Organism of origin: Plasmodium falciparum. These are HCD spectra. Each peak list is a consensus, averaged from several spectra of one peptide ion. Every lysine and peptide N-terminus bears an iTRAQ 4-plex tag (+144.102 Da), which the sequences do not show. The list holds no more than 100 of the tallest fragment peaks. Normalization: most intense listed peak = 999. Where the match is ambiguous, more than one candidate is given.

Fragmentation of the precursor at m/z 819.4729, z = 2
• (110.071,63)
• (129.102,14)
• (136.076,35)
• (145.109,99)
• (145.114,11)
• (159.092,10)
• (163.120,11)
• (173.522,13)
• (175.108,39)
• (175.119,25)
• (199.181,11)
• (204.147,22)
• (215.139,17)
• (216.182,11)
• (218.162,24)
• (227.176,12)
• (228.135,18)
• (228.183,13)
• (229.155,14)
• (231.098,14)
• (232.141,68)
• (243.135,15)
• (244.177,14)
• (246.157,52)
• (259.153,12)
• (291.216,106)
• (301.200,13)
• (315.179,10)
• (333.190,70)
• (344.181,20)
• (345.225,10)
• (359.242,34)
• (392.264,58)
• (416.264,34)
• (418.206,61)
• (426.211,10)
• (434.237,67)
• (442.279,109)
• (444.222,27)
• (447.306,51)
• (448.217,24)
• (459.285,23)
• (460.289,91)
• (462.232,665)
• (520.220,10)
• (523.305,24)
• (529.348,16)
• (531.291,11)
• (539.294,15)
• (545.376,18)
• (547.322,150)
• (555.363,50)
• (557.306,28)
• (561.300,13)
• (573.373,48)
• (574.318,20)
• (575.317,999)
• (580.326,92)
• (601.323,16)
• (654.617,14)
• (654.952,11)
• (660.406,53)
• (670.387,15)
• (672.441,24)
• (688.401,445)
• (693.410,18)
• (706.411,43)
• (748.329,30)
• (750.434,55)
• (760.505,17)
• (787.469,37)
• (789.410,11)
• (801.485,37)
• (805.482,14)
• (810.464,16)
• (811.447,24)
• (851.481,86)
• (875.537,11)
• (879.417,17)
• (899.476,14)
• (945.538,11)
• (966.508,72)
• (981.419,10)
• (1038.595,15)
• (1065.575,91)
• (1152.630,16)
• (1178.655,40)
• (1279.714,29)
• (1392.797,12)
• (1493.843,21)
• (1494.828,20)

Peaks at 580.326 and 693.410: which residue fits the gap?
Observed difference: 113.084. Matching residue: leucine or isoleucine (L/I). Residue mass: 113.084.

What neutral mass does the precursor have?
From (m/z − 1.00728) × 2 we get 1636.931 Da.

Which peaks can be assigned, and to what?
m/z 145.11: tag ion
m/z 218.16: a(1)+
m/z 228.14: int(GIG)
m/z 246.16: b(1)+
m/z 291.22: y(1)+
m/z 359.24: b(2)+
m/z 392.26: y(2)+
m/z 442.28: b(3)-H2O+
m/z 460.29: b(3)+
m/z 523.31: y(3)+
m/z 545.38: a(4)+
m/z 555.36: b(4)-H2O+
m/z 573.37: b(4)+
m/z 580.33: y(4)+
m/z 672.44: b(5)+
m/z 693.41: y(5)+
m/z 750.43: y(6)+
m/z 787.47: b(6)+
m/z 810.46: parent-H2O++
m/z 851.48: y(7)+
m/z 945.54: b(8)+
m/z 966.51: y(8)+
m/z 1065.58: y(9)+
m/z 1178.66: y(10)+
m/z 1279.71: y(11)+
m/z 1392.80: y(12)+

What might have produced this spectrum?
TLTLVDTGIGMTK - high

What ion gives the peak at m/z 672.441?
The peak at m/z 672.441 is b(5)+: the first 5 residues (TLTLV), charge 1+.

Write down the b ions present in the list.
b1, b2, b3, b4, b5, b6 and b8.